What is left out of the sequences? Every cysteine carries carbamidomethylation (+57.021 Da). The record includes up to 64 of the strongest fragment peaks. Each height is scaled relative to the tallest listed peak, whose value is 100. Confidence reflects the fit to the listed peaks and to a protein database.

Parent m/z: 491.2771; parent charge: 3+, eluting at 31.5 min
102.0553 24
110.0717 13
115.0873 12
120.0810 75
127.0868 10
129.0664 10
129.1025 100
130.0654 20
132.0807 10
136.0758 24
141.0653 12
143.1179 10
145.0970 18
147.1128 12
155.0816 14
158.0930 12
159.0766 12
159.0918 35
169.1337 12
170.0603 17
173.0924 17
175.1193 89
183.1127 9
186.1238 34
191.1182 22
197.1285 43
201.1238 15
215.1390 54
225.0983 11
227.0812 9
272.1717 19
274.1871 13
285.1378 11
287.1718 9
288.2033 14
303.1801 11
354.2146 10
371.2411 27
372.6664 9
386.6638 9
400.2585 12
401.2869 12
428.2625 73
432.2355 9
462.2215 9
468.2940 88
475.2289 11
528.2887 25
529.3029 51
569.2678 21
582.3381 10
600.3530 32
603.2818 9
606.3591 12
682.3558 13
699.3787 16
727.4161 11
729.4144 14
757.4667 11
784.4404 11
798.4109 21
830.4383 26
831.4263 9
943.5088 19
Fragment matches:
175.1193,y1 +R
274.1871,y2 +V
371.2411,y3 +P
186.1238,y3²⁺
428.2625,y4 +G
600.3530,y6 +AT
830.4383,y8 +TE
529.3029,b5
943.5088,b9
158.0930,y1-NH3
354.2146,y3-NH3
582.3381,y6-H2O
102.0553,a1
215.1390,a2
287.1718,internal TGK
400.2585,internal LTGK
Call: ELTGKLTEATGPVR
Certainty: confident, 99%
Elemental formula: C63H110N18O22
Calculated monoisotopic mass: 1470.8042 Da
Intensity explained: 35%
Bonds covered: 8 of 13
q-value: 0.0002

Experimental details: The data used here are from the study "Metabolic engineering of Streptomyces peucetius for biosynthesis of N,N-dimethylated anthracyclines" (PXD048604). Organism of origin: Streptomyces peucetius subsp. caesius. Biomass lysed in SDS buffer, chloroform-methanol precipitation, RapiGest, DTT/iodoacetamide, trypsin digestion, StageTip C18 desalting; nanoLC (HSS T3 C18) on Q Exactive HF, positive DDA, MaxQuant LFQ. Peptides were generated by digestion with trypsin. Mass spectrometer: Q Exactive HF. Fragmentation method: HCD.